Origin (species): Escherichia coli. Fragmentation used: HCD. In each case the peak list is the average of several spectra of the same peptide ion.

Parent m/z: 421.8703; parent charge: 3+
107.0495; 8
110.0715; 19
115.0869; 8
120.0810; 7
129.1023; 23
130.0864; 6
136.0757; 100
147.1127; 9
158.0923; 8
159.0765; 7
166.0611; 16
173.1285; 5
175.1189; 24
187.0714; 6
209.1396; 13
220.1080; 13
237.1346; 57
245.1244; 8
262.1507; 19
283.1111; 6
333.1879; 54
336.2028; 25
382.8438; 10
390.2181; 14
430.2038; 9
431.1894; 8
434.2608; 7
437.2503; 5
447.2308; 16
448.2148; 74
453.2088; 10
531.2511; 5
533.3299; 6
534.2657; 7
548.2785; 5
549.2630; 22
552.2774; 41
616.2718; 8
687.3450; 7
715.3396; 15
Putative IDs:
1. VHVTDYTN(+0.98)ASR [99%]
Formula: C53H82N16O20 | Share of listed intensity explained: 77% | Cleavages seen: 9 of 10 | From protein: Glycerol kinase (glpK, P0A6F3) | Residues: 179-189 | Taxon: Escherichia coli
Fragment ions:
* 110.0715 = H immonium
* 136.0757 = Y immonium
* 158.0923 = y1-NH3+
* 159.0765 = internal-AS
* 175.1189 = y1+
* 187.0714 = internal-N(+0.98)A
* 209.1396 = a2+
* 237.1346 = b2+
* 245.1244 = y2-NH3+
* 262.1507 = y2+
* 333.1879 = y3+
* 336.2028 = b3+
* 430.2038 = y4-H2O+
* 431.1894 = y4-NH3+
* 437.2503 = b4+
* 448.2148 = y4+
* 453.2088 = internal-HVTD
* 531.2511 = y5-H2O+
* 534.2657 = b5-H2O+
* 549.2630 = y5+
* 552.2774 = b5+
* 687.3450 = a6+
* 715.3396 = b6+